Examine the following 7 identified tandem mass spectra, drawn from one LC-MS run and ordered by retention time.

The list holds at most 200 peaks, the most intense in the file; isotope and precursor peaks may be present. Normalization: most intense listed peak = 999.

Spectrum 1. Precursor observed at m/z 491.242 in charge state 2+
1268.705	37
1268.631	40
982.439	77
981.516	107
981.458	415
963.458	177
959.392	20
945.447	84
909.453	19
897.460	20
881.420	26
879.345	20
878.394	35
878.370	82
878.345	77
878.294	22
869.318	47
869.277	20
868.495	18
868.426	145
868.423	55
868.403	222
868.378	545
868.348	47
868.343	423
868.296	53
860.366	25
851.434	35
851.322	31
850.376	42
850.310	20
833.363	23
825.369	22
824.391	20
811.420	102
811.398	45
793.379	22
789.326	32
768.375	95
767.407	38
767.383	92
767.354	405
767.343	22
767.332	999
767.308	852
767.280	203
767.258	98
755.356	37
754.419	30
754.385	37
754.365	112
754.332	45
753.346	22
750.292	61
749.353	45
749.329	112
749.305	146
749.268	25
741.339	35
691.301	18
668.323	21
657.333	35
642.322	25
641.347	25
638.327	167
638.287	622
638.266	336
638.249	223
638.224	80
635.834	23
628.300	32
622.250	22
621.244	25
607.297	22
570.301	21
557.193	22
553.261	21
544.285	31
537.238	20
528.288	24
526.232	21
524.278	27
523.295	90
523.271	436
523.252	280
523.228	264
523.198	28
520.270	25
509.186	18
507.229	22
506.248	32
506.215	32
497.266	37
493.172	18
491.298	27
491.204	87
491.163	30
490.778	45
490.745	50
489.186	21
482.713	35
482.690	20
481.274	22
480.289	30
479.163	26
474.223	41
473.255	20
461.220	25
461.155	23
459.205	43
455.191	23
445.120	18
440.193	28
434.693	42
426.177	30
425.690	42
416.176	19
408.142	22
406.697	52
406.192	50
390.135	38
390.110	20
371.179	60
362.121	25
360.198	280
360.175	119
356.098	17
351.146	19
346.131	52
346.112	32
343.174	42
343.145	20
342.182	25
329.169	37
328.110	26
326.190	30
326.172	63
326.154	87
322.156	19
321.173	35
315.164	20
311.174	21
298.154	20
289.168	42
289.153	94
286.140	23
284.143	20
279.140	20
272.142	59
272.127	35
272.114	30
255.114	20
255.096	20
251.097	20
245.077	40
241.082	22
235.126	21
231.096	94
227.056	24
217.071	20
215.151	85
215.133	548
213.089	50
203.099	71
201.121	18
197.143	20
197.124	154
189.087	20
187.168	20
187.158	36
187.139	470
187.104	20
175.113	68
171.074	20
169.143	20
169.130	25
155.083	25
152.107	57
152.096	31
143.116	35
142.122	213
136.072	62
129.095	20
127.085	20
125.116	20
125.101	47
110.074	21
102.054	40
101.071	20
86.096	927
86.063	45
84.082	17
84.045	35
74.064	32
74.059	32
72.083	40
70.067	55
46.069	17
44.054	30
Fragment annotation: 175.113 -> y1, 289.168 -> y2, 360.198 -> y3, 523.271 -> y4, 638.287 -> y5, 767.332 -> y6, 868.378 -> y7, 434.693 -> y7++, 215.133 -> b2, 459.205 -> b4, 272.142 -> y2-NH3, 343.174 -> y3-NH3, 506.248 -> y4-NH3, 621.244 -> y5-NH3, 749.329 -> y6-H2O, 750.292 -> y6-NH3, 850.376 -> y7-H2O, 425.690 -> y7-H2O++, 426.177 -> y7-NH3++, 197.124 -> b2-H2O, 326.172 -> b3-H2O, 789.326 -> b7-H2O, 187.139 -> a2, 482.713 -> precursor-NH3++, 981.458 -> precursor, 203.099 -> TE-CO internal, 213.089 -> TE-H2O internal, 231.096 -> TE internal, 245.077 -> ED internal, 390.135 -> EDY-H2O internal, 408.142 -> EDY internal, 509.186 -> TEDY internal, 74.059 -> T immonium, 84.045 -> E-H2O immonium, 86.096 -> L/I immonium, 102.054 -> E immonium, 524.278 -> y4 13C
Sequences that fit:
1) LTEDYANR (confidence 99%)

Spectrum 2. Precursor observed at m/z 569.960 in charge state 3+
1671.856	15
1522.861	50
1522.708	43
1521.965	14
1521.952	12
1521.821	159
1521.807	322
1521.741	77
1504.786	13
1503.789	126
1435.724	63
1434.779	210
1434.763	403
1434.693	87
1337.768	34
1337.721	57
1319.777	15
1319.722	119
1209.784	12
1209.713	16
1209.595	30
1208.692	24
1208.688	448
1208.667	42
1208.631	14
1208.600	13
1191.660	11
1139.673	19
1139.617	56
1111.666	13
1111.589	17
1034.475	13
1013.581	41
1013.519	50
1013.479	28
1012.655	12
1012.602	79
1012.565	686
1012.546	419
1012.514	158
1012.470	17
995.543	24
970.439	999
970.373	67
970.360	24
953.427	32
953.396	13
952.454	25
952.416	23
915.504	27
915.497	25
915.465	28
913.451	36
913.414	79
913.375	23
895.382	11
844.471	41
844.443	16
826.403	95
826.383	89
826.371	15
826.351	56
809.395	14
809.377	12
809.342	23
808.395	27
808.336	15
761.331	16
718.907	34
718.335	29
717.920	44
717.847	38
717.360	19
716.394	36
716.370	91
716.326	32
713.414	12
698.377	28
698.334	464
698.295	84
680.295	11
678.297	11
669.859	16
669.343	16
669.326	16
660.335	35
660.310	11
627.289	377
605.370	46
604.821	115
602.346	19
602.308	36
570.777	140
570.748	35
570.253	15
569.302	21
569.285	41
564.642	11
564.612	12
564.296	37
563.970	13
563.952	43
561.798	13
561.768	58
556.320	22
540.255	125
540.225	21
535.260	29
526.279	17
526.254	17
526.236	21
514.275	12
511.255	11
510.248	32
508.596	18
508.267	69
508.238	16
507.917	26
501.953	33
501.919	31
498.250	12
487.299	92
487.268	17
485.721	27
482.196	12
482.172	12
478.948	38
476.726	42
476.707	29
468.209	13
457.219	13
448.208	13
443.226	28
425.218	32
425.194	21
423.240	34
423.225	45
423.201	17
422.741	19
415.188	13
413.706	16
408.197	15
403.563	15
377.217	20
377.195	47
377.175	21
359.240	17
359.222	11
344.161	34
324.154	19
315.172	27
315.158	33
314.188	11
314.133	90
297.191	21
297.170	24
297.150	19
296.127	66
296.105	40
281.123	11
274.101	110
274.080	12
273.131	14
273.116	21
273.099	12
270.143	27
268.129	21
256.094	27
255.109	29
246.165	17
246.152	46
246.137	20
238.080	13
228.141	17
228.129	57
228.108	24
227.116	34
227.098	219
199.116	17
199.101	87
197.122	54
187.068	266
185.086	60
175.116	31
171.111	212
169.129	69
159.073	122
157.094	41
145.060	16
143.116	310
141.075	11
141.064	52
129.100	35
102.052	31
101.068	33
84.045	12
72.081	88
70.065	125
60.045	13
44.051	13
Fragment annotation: 175.116 -> y1, 246.152 -> y2, 359.240 -> y3, 487.299 -> y4, 602.308 -> y5, 716.370 -> y6, 844.471 -> y7, 422.741 -> y7++, 915.504 -> y8, 1012.546 -> y9, 1111.589 -> y10, 556.320 -> y10++, 1208.667 -> y11, 604.821 -> y11++, 1337.721 -> y12, 669.343 -> y12++, 1434.763 -> y13, 1521.807 -> y14, 187.068 -> b2, 274.101 -> b3, 228.141 -> y2-H2O, 698.377 -> y6-H2O, 995.543 -> y9-NH3, 498.250 -> y9-NH3++, 1191.660 -> y11-NH3, 1319.722 -> y12-H2O, 660.335 -> y12-H2O++, 1503.789 -> y14-H2O, 256.094 -> b3-H2O, 482.196 -> b5-H2O, 678.297 -> b7-H2O, 159.073 -> a2, 563.952 -> precursor-H2O+++, 564.296 -> precursor-NH3+++, 296.127 -> ESP-H2O internal, 297.191 -> PAK internal, 314.133 -> ESP internal, 324.154 -> PEP internal, 423.225 -> PEPV internal, 526.254 -> PAKND internal, 60.045 -> S immonium, 70.065 -> P immonium, 72.081 -> V immonium, 84.045 -> E-H2O immonium, 101.068 -> Q immonium, 102.052 -> E immonium, 1504.786 -> y14-H2O 13C
Sequences that fit:
1) GESPEPVPAKNDQLAR (confidence 99%)
Apparently also in the isolation window: AVGSQASYMAR [z=2] - 171.111 -> b2, 228.129 -> b3, 377.195 -> y3, 443.226 -> b5, 540.255 -> y4, 627.289 -> y5, 698.334 -> y6, 826.383 -> y7, 895.382 -> b9, 913.414 -> y8, 970.439 -> y9

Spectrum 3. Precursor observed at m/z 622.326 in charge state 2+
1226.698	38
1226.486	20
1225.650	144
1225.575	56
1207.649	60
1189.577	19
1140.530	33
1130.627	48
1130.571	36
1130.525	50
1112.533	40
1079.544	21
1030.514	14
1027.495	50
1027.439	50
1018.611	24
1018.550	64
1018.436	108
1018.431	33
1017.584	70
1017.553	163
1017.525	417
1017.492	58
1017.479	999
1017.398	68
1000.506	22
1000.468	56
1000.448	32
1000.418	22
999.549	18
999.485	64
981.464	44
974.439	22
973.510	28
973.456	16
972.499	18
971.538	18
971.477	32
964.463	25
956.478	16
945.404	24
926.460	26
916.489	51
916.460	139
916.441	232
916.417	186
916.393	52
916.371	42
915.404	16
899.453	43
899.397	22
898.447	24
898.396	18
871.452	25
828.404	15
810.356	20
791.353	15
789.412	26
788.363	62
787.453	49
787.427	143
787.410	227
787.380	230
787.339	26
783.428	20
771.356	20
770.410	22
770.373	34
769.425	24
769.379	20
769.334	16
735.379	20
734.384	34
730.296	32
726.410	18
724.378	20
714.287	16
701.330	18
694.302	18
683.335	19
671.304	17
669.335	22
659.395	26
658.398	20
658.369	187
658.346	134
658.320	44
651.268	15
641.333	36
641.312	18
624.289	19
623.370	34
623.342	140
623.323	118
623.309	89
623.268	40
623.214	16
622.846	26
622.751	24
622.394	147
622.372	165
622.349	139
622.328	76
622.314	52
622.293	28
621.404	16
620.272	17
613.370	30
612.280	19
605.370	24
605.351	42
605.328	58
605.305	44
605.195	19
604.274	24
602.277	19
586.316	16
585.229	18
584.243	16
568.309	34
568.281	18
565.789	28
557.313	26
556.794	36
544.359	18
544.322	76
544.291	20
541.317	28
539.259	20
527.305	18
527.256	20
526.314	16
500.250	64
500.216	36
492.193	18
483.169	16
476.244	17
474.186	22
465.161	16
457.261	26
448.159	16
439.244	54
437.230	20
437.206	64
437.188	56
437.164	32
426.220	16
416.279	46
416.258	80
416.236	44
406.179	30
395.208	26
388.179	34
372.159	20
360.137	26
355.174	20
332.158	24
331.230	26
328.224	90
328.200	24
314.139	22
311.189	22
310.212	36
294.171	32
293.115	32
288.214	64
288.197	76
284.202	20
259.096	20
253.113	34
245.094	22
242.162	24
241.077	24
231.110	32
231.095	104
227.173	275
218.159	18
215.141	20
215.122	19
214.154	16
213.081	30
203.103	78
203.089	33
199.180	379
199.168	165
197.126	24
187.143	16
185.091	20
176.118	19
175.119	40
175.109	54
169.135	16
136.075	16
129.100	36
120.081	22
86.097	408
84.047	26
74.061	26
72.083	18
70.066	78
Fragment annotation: 175.119 -> y1, 288.197 -> y2, 416.258 -> y3, 544.322 -> y4, 658.369 -> y5, 787.410 -> y6, 916.441 -> y7, 1017.492 -> y8, 1130.571 -> y9, 565.789 -> y9++, 227.173 -> b2, 328.224 -> b3, 457.261 -> b4, 586.316 -> b5, 828.404 -> b7, 956.478 -> b8, 641.333 -> y5-NH3, 769.379 -> y6-H2O, 770.373 -> y6-NH3, 898.447 -> y7-H2O, 899.397 -> y7-NH3, 999.485 -> y8-H2O, 1000.468 -> y8-NH3, 500.250 -> y8-H2O++, 556.794 -> y9-H2O++, 310.212 -> b3-H2O, 439.244 -> b4-H2O, 568.281 -> b5-H2O, 199.180 -> a2, 622.328 -> precursor++, 360.137 -> TEE internal, 474.186 -> TEEN internal, 74.061 -> T immonium, 86.097 -> L/I immonium
Sequences that fit:
1) LLTEENQQLR (confidence 99%)

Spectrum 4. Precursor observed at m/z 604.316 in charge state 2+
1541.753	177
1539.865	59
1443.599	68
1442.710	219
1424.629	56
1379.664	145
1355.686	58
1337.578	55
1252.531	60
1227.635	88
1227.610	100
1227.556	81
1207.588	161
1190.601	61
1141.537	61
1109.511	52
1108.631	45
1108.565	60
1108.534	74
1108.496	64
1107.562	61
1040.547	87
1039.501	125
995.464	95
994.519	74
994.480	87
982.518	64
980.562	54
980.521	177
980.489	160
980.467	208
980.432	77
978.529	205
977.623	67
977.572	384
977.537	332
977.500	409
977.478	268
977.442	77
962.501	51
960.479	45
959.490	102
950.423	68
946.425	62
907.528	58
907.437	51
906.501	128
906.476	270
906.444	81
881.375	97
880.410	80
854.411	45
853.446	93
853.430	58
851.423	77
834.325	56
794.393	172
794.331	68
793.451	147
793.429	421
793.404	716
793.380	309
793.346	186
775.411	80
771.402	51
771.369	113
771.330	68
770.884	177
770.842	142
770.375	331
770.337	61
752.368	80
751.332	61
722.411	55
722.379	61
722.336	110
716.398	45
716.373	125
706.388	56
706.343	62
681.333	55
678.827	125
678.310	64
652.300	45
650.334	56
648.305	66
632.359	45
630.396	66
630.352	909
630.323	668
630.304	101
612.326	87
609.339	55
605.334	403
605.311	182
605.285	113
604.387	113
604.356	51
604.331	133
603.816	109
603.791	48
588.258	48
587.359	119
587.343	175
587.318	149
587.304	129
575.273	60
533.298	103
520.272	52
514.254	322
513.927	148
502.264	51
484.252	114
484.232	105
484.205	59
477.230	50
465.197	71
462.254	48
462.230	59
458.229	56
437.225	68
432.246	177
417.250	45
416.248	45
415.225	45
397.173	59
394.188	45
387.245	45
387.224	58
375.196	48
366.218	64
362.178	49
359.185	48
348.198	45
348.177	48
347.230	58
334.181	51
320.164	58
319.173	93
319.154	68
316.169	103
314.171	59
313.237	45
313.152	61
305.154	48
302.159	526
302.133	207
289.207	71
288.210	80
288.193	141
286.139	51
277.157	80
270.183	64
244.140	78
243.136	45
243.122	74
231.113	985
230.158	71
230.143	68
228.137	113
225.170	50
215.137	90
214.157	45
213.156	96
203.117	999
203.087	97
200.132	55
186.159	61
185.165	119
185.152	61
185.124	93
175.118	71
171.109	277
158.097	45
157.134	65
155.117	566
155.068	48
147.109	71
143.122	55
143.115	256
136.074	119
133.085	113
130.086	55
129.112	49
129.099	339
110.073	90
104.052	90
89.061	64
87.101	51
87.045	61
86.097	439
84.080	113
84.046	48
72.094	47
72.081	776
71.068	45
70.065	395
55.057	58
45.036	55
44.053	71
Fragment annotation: 147.109 -> y1, 319.154 -> y3, 432.246 -> y4, 533.298 -> y5, 630.352 -> y6, 793.404 -> y7, 906.501 -> y8, 977.537 -> y9, 1108.534 -> y10, 231.113 -> b2, 302.159 -> b3, 415.225 -> b4, 129.099 -> y1-H2O, 130.086 -> y1-NH3, 302.133 -> y3-NH3, 612.326 -> y6-H2O, 775.411 -> y7-H2O, 959.490 -> y9-H2O, 960.479 -> y9-NH3, 203.117 -> a2, 387.245 -> a4, 604.331 -> precursor++, 286.139 -> LGD internal, 316.169 -> MAI internal, 348.198 -> AIY internal, 362.178 -> YPT internal, 70.065 -> P immonium, 72.081 -> V immonium, 84.080 -> K-NH3 immonium, 86.097 -> L/I immonium, 104.052 -> M immonium, 136.074 -> Y immonium, 71.068 -> P immonium 13C, 87.101 -> L/I immonium 13C, 978.529 -> y9 13C
Sequences that fit:
1) VMAIYPTLGDK (confidence 99%)

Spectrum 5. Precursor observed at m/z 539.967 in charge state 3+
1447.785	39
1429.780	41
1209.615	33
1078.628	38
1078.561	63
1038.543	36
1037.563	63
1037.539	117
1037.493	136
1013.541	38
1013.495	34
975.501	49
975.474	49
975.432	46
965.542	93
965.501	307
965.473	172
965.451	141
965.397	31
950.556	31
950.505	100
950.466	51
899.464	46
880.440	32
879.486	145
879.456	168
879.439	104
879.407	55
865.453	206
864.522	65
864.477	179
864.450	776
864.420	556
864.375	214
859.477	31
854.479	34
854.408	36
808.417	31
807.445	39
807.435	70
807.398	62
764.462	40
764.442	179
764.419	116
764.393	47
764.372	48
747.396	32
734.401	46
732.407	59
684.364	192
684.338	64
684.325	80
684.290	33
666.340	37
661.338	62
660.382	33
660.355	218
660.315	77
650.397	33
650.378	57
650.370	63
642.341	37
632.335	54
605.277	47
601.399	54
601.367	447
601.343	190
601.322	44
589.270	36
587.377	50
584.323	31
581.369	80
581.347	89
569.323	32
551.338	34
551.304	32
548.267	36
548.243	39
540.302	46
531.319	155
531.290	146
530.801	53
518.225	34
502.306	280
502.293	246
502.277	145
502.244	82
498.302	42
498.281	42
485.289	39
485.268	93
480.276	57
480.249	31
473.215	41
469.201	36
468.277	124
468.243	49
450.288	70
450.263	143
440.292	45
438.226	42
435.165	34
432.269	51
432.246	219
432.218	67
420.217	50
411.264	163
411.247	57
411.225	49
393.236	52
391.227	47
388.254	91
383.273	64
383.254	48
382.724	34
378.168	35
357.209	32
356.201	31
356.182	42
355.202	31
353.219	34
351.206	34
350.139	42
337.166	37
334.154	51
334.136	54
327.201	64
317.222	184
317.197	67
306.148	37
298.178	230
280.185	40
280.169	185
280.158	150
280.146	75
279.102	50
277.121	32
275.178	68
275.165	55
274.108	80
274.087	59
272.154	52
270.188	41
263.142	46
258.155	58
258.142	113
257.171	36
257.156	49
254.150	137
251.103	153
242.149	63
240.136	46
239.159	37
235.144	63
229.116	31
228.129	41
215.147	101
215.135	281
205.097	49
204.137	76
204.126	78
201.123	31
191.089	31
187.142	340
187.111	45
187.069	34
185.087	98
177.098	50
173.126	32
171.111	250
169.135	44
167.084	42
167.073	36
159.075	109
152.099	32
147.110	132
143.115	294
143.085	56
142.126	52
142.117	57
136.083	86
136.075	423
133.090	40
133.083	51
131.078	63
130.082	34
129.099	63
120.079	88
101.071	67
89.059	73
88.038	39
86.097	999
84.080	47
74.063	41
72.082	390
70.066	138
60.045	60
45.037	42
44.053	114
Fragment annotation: 147.110 -> y1, 275.165 -> y2, 388.254 -> y3, 502.293 -> y4, 601.367 -> y5, 764.419 -> y6, 382.724 -> y6++, 879.456 -> y7, 950.505 -> y8, 1037.539 -> y9, 632.335 -> y11++, 1447.785 -> y13, 171.111 -> b2, 355.202 -> b4, 468.277 -> b5, 581.369 -> b6, 854.479 -> b9, 129.099 -> y1-H2O, 130.082 -> y1-NH3, 257.156 -> y2-H2O, 258.142 -> y2-NH3, 485.268 -> y4-NH3, 584.323 -> y5-NH3, 747.396 -> y6-NH3, 1429.780 -> y13-H2O, 450.263 -> b5-H2O, 650.378 -> b7-H2O, 143.115 -> a2, 327.201 -> a4, 280.158 -> PSI-H2O internal, 298.178 -> PSI internal, 378.168 -> DYV internal, 498.281 -> PSILS internal, 569.323 -> PSILSA internal, 60.045 -> S immonium, 70.066 -> P immonium, 72.082 -> V immonium, 84.080 -> K-NH3 immonium, 86.097 -> L/I immonium, 88.038 -> D immonium, 101.071 -> Q immonium, 136.075 -> Y immonium, 1038.543 -> y9 13C
Sequences that fit:
1) VAPSILSADYVNLQK (confidence 99%)
Apparently also in the isolation window: LTGFEVDLGK [z=2] - 204.137 -> y2, 215.135 -> b2, 272.154 -> b3, 432.246 -> y4, 548.267 -> b5, 660.355 -> y6, 864.450 -> y8, 965.473 -> y9

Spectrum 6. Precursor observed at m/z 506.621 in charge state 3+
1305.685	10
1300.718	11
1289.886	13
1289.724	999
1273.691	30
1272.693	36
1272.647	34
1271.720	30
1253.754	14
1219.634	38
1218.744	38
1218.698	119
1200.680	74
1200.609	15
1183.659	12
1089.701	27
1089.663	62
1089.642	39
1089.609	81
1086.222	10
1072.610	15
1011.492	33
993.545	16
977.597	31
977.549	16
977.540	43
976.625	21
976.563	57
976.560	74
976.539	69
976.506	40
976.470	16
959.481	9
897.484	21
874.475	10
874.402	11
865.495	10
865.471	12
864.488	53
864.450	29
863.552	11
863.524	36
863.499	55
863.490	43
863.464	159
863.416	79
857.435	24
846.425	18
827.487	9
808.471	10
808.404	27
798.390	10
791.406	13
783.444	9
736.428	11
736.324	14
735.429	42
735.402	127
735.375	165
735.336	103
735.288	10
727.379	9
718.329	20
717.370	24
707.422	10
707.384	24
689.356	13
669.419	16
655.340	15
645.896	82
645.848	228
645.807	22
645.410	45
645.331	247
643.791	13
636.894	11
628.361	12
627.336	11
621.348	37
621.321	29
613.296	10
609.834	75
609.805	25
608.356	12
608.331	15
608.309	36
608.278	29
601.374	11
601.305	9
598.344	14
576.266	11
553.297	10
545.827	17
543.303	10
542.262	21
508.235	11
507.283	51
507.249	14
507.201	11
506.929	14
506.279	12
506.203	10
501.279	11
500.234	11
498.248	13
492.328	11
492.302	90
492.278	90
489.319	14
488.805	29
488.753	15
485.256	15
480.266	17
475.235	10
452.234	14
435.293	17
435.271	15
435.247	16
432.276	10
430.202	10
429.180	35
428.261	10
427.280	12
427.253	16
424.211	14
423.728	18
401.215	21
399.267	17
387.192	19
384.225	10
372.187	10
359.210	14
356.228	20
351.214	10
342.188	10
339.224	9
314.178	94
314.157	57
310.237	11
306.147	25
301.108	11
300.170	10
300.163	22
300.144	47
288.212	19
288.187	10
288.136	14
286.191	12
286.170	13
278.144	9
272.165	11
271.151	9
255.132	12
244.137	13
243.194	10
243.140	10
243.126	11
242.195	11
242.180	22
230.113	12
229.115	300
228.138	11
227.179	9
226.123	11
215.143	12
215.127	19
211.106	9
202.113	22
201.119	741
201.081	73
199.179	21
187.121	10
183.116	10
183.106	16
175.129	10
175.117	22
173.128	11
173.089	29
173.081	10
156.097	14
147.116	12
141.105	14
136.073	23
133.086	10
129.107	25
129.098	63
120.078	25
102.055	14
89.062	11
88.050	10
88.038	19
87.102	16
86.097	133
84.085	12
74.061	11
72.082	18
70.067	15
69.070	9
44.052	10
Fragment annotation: 175.117 -> y1, 288.212 -> y2, 435.271 -> y3, 492.302 -> y4, 621.348 -> y5, 735.375 -> y6, 863.464 -> y7, 976.560 -> y8, 1089.642 -> y9, 1218.698 -> y10, 609.834 -> y10++, 1289.724 -> y11, 229.115 -> b2, 300.163 -> b3, 429.180 -> b4, 542.262 -> b5, 655.340 -> b6, 783.444 -> b7, 897.484 -> b8, 717.370 -> y6-H2O, 718.329 -> y6-NH3, 846.425 -> y7-NH3, 423.728 -> y7-NH3++, 480.266 -> y8-NH3++, 1072.610 -> y9-NH3, 1200.680 -> y10-H2O, 1271.720 -> y11-H2O, 1272.693 -> y11-NH3, 211.106 -> b2-H2O, 88.038 -> a1, 201.119 -> a2, 272.165 -> a3, 199.179 -> IL-CO internal, 227.179 -> IL internal, 243.140 -> KN internal, 301.108 -> NEG internal, 356.228 -> LKN internal, 372.187 -> KNE internal, 427.253 -> IAEI internal, 86.097 -> L/I immonium, 102.055 -> E immonium, 120.078 -> F immonium, 87.102 -> L/I immonium 13C, 1273.691 -> y11-NH3 13C
Sequences that fit:
1) DIAEILKNEGFIR (confidence 99%)

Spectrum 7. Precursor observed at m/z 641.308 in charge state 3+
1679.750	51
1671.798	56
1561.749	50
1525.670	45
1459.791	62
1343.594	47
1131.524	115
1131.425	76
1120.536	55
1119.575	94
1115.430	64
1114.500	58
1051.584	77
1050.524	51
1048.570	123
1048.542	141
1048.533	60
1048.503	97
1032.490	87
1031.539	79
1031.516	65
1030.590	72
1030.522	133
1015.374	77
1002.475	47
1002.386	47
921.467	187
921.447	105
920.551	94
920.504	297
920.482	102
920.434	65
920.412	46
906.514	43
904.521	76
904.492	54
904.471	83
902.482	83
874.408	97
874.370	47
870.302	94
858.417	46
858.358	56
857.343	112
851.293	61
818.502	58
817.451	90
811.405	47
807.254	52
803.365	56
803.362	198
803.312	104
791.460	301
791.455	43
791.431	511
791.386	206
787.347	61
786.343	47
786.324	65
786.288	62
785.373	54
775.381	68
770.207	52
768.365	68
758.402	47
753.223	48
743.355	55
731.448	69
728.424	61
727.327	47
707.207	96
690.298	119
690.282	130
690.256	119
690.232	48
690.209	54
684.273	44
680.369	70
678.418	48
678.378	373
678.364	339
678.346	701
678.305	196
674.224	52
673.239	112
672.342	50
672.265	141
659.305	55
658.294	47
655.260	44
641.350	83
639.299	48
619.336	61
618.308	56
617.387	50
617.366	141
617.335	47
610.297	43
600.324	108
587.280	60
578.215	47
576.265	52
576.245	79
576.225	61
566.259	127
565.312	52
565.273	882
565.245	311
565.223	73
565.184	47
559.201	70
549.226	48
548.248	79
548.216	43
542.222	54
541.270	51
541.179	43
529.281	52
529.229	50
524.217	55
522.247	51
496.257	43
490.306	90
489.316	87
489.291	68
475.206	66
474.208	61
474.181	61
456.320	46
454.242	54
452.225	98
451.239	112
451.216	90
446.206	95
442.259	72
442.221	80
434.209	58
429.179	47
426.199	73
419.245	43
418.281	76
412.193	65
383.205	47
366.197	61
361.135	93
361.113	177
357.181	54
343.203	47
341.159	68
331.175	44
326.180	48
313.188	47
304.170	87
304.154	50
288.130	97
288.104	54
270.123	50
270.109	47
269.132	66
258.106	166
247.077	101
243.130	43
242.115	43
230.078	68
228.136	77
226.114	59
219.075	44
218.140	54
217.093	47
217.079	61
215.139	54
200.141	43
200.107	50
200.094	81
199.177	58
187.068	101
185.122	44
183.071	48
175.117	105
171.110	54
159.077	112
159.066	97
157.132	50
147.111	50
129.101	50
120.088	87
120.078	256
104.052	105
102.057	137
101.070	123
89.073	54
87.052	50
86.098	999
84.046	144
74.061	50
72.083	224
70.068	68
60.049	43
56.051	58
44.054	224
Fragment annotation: 175.117 -> y1, 304.170 -> y2, 451.239 -> y3, 226.114 -> y3++, 565.273 -> y4, 678.364 -> y5, 791.431 -> y6, 920.482 -> y7, 1048.542 -> y8, 1119.575 -> y9, 247.077 -> b2, 361.113 -> b3, 474.208 -> b4, 690.282 -> b6, 803.362 -> b7, 874.408 -> b8, 1002.475 -> b9, 1131.524 -> b10, 434.209 -> y3-NH3, 548.248 -> y4-NH3, 331.175 -> y5-NH3++, 902.482 -> y7-H2O, 452.225 -> y7-NH3++, 1030.522 -> y8-H2O, 1031.539 -> y8-NH3, 672.342 -> y11-H2O++, 672.265 -> b6-H2O, 673.239 -> b6-NH3, 785.373 -> b7-H2O, 786.324 -> b7-NH3, 857.343 -> b8-NH3, 1114.500 -> b10-NH3, 219.075 -> a2, 446.206 -> a4, 313.188 -> LAQ internal, 84.046 -> E-H2O immonium, 86.098 -> L/I immonium, 101.070 -> Q immonium, 102.057 -> E immonium, 104.052 -> M immonium, 858.358 -> b8-NH3 13C, 1031.516 -> y8-H2O 13C
Sequences that fit:
1) MDNLSELAQELINFER (confidence 99%)

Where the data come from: Experimental condition: organism: Lactobacillus reuteri; strain: ATCC 23272; material: cell pellet; time: 60 h growth; medium: MRS broth, anaerobic. Protein digestion was performed with trypsin. The data come from TripleTOF 5600.